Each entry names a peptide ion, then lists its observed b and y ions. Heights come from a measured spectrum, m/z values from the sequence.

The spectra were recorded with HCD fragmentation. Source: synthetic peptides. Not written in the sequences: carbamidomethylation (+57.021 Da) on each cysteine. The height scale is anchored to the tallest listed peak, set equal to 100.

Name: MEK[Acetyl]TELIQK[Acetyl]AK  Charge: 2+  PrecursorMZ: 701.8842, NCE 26
147.113 10 y1
218.150 14 y2
261.090 23 b2
388.255 22 y3
431.196 74 b3
516.314 48 y4
532.244 17 b4
571.843 63 y9++
593.313 3 b9++
629.398 48 y5
636.364 10 y10++
661.286 10 b5
742.482 43 y6
774.370 13 b6
871.525 57 y7
887.454 8 b7
972.572 100 y8
1015.513 3 b8
1142.678 36 y9
1185.618 3 b9
1256.656 2 b10
1271.721 6 y10

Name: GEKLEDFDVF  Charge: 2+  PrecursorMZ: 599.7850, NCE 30
166.086 100 y1
187.071 6 b2
265.155 17 y2
315.166 4 b3
428.250 11 b4
467.711 9 b8++
557.293 16 b5
672.320 18 b6
819.388 14 b7
934.415 91 b8
1033.484 22 b9

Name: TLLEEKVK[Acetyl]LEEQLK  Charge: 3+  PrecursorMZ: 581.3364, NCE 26
147.113 1 y1
215.139 17 b2
328.223 2 b3
388.255 1 y3
517.298 2 y4
578.850 3 y9++
643.372 11 y10++
646.341 2 y5
707.893 20 y11++
759.425 4 y6
764.435 100 y12++
820.977 3 y13++
929.530 4 y7
1028.599 2 y8

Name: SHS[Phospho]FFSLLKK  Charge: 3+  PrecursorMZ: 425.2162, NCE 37
147.113 36 y1
194.650 2 y3++
225.098 100 b2
251.192 3 y4++
275.208 59 y2
294.708 4 y5++
388.292 42 y3
392.097 21 b3
501.376 21 y4
539.165 5 b4
588.408 25 y5
686.233 5 b5

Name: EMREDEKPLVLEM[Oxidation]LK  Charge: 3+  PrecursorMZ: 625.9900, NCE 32
147.113 14 y1
260.197 7 y2
407.232 13 y3
417.191 5 b3
459.703 6 b7++
479.786 78 y8++
508.229 26 b8++
536.275 21 y4
543.833 4 y9++
546.234 4 b4
564.771 14 b9++
608.354 6 y10++
614.306 10 b10++
649.359 53 y5
661.261 79 b5
670.848 5 b11++
735.369 3 b12++
748.427 71 y6
790.304 59 b6
808.887 3 b13++
861.511 34 y7
918.399 100 b7
958.564 52 y8
1128.535 3 b9
1227.604 2 b10

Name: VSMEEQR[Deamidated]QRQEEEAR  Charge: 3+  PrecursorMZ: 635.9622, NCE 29
175.119 4 y1
187.108 38 b2
246.156 15 y2
318.148 1 b3
375.199 3 y3
381.175 2 y6++
447.191 4 b4
504.241 9 y4
576.233 1 b5
601.797 18 y9++
633.284 15 y5
665.827 25 y10++
730.348 45 y11++
761.342 18 y6
794.869 60 y12++
860.389 90 y13++
861.377 26 b7
903.905 100 y14++

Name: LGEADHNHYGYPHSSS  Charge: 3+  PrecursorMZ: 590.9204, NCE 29
106.050 2 y1
171.113 23 b2
193.082 4 y2
280.114 3 y3
300.155 11 b3
417.173 8 y4
437.694 9 b8++
514.226 48 y5
517.720 4 y9++
519.225 10 b9++
547.736 5 b10++
574.741 5 y10++
629.268 14 b11++
643.271 16 y11++
677.289 6 y6
677.794 5 b12++
700.784 13 y12++
734.310 22 y7
736.303 28 y13++
737.321 7 b7
746.324 9 b13++
800.824 20 y14++
829.335 100 y15++
874.380 9 b8
897.374 15 y8
1034.433 4 y9
1257.528 6 b11

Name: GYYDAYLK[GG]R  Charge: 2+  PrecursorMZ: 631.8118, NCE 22
175.119 16 y1
221.092 27 b2
382.724 4 y5++
384.155 23 b3
417.257 35 y2
499.182 20 b4
521.769 100 y7++
530.341 54 y3
570.219 32 b5
603.301 24 y8++
693.404 83 y4
733.283 19 b6
764.441 58 y5
846.367 12 b7
879.468 97 y6
1042.532 55 y7
1088.505 13 b8

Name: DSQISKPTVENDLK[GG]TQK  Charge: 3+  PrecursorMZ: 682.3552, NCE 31
147.113 24 y1
203.066 35 b2
275.171 12 y2
309.682 2 y4++
331.125 67 b3
366.224 6 y5++
376.219 58 y3
423.738 6 y6++
444.209 28 b4
480.759 8 y7++
531.241 12 b5
545.280 6 y8++
594.815 4 y9++
618.357 66 y4
659.336 4 b6
693.865 100 y11++
731.441 41 y5
756.389 8 b7
757.912 31 y12++
801.428 88 y13++
846.468 34 y6
857.436 17 b8
857.970 69 y14++
922.000 11 y15++
956.505 13 b9
960.511 60 y7
1085.547 6 b10
1089.553 37 y8
1188.622 9 y9
1289.670 7 y10
1314.617 5 b12
1386.722 38 y11

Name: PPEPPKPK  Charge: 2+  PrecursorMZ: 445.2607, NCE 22
147.113 10 y1
195.113 6 b2
244.166 37 y2
283.687 4 y5++
324.155 22 b3
372.208 16 b7++
396.734 100 y7++
566.366 44 y5
646.356 53 b6
695.409 10 y6
792.461 40 y7